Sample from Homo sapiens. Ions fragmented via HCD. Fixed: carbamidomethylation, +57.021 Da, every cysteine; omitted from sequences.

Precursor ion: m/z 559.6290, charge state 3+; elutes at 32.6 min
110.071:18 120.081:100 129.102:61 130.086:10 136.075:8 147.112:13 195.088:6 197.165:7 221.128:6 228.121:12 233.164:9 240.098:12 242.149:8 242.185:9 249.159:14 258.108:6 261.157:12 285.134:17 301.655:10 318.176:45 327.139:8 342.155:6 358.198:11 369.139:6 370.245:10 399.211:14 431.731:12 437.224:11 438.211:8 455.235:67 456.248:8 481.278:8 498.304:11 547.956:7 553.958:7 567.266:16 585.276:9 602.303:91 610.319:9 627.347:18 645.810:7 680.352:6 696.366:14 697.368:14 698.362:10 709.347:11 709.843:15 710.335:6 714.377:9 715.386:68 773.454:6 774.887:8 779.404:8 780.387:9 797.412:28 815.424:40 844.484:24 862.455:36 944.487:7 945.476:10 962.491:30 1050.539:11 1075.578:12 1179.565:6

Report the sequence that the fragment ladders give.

A neutral mass of 1675.865 Da follows from the precursor at m/z 559.6290 with charge 3+.

Beginning at water plus a proton (19.018), read the y ions from the C-terminus:
y1 147.112: +128.094 = K
y2 261.157: +114.045 = N
y3 318.176: +57.019 = G
y4 455.235: +137.059 = H
y5 602.303: +147.068 = F
y6 715.386: +113.083 = L/I
y7 862.455: +147.069 = F
y9 1050.539: +188.084 = a mass that would fit S + T
From the last y ion to the whole peptide (MH+): 626.33 = an unread stretch

b ladder as read from the N-terminus, with a proton (1.007) as the base:
b2 242.185: +241.178 = a mass that would fit K + L/I
b3 370.245: +128.060 = Q
b4 498.304: +128.059 = Q
b5 627.347: +129.043 = E
b6 714.377: +87.030 = S
b7 815.424: +101.047 = T
b8 962.491: +147.067 = F
b9 1075.578: +113.087 = L/I

That gives <gap 241.178>QQESTFLFHGNK; these steps do not settle the rest. L stands for leucine or isoleucine, which have the same mass.

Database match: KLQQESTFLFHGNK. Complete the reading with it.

KL accounts for the 241.178 gap (calc. 241.179).
The peptide's calculated mass is 1675.868 Da.

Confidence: very high
Fragment matches: 120.08 [immonium F], 602.30 [y5+], 715.39 [y6+], 455.24 [y4+], 129.10 [y1-H2O+], 318.18 [y3+], 815.42 [b7+], 862.46 [y7+], 962.49 [b8+], 797.41 [b7-H2O+], 627.35 [b5+], 110.07 [immonium H], 285.13 [internal FH], 709.84 [y12-NH3++], 696.37 [b6-H2O+], 399.21 [b7-H2O++], 147.11 [y1+], 240.10 [internal QE-H2O], 261.16 [y2+], 431.73 [y7++], 1075.58 [b9+], 228.12 [y4++], 709.35 [y12-H2O++], 437.22 [y4-H2O+], 1050.54 [y9+], 358.20 [y6++], 498.30 [b4+], 370.25 [b3+], 301.66 [y5++], 698.36 [y6-NH3+], 130.09 [y1-NH3+], 714.38 [b6+], 610.32 [b5-NH3+], 242.19 [b2+], 585.28 [y5-NH3+], 774.89 [y13++], 438.21 [y4-NH3+], 242.15 [internal LQ], 481.28 [b4-NH3+], 553.96 [precursor-NH3+++], 944.49 [b8-H2O+], 645.81 [y11-NH3++], 680.35 [b11++], 258.11 [internal QE], 195.09 [internal HG], 342.16 [internal FHG]